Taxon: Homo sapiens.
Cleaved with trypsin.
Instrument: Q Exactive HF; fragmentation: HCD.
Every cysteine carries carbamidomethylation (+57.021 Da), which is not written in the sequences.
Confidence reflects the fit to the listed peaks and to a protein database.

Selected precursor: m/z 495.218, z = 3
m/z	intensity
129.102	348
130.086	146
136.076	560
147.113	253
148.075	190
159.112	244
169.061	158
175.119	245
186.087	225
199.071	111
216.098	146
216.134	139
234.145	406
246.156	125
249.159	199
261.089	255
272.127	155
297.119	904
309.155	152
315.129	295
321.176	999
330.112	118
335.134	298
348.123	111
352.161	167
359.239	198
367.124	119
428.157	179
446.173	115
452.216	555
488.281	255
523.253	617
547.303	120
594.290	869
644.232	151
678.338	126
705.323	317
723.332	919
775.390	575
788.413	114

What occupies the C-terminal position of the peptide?
That is lysine (K).

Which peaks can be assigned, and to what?
y1-18 = 129.102, y1-17 = 130.086, y1 = 147.113, b2-18 = 169.061, internal GQ = 186.087, y2-18 = 216.134, y2 = 234.145, internal ME = 261.089, b3-18 = 297.119, b3 = 315.129, y3 = 321.176, internal MES-18 = 330.112, internal MES = 348.123, b4-18 = 428.157, b4 = 446.173, y4 = 452.216, y5 = 523.253, y6 = 594.290, b6-18 = 644.232, y7-18 = 705.323, y7 = 723.332

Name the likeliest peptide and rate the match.
#1 EGQMESVEAAMSSK [99%]